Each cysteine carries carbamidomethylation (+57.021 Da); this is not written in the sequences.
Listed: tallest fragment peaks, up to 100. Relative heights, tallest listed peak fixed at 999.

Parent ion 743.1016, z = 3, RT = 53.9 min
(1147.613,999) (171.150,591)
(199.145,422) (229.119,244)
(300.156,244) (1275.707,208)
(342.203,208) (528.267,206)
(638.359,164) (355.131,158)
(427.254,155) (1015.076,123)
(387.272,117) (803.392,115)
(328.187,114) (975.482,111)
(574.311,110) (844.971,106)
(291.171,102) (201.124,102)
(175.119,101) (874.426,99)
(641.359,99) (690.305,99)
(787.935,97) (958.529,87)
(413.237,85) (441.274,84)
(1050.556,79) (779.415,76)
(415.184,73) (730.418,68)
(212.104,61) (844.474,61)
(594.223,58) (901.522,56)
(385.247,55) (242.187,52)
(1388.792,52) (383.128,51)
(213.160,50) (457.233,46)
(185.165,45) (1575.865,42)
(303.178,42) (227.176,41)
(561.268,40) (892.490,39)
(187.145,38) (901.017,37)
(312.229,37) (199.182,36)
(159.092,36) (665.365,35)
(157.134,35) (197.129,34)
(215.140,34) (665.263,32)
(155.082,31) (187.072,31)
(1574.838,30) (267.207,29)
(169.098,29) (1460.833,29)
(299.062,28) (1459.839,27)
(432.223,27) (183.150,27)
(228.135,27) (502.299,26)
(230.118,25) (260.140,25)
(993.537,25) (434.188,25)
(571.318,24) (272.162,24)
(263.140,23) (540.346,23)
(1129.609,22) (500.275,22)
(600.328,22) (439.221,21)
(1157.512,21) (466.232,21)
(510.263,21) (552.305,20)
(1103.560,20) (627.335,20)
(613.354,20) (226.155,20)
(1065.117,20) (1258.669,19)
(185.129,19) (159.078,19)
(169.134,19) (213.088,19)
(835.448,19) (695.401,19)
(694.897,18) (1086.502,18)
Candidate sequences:
1. VVIDLIDAIKPGTINYDLVR 99%
Chemical formula: C102H171N25O30
Precursor mass error: +9.2 ppm
Cleavages seen: 17 of 19
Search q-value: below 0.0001
Source protein: Plastin-2 (A0A1L4A1S1)
Location: 544-563
Measured neutral mass: 2226.283 Da
Residues the ladder does not order: L18-V19
Annotated peaks: 175.119 -> y1 | 387.272 -> y3 | 502.299 -> y4 | 665.365 -> y5 | 779.415 -> y6 | 892.490 -> y7 | 993.537 -> y8 | 1050.556 -> y9 | 1147.613 -> y10 | 574.311 -> y10^2 | 1275.707 -> y11 | 638.359 -> y11^2 | 1388.792 -> y12 | 694.897 -> y12^2 | 1459.839 -> y13 | 730.418 -> y13^2 | 787.935 -> y14^2 | 844.474 -> y15^2 | 901.017 -> y16^2 | 958.529 -> y17^2 | 1015.076 -> y18^2 | 199.145 -> b2 | 312.229 -> b3 | 427.254 -> b4 | 540.346 -> b5 | 1129.609 -> y10-18 | 1258.669 -> y11-17 | 171.150 -> a2 | 155.082 -> int. PG | 157.134 -> int. AI-28 | 159.078 -> int. GT | 185.129 -> int. AI | 185.165 -> int. VI-28 | 187.072 -> int. DA | 187.145 -> int. TI-28 | 197.129 -> int. TI-18 | 199.182 -> int. LI-28 | 201.124 -> int. ID-28 | 213.160 -> int. VI | 215.140 -> int. TI | 226.155 -> int. KP | 227.176 -> int. LI | 228.135 -> int. IN | 229.119 -> int. ID | 242.187 -> int. IK | 272.162 -> int. GTI | 300.156 -> int. IDA | 328.187 -> int. VID | 342.203 -> int. IDL | 441.274 -> int. VIDL | 457.233 -> int. DLID | 695.401 -> y12^2+i | 844.971 -> y15^2+i | 901.522 -> y16^2+i | 1460.833 -> y13+i

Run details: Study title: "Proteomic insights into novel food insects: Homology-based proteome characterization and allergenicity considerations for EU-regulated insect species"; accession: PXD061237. Conditions of this sample: material: dried whole insect powder. The proteins underwent trypsin digestion. Acquired on Q Exactive HF.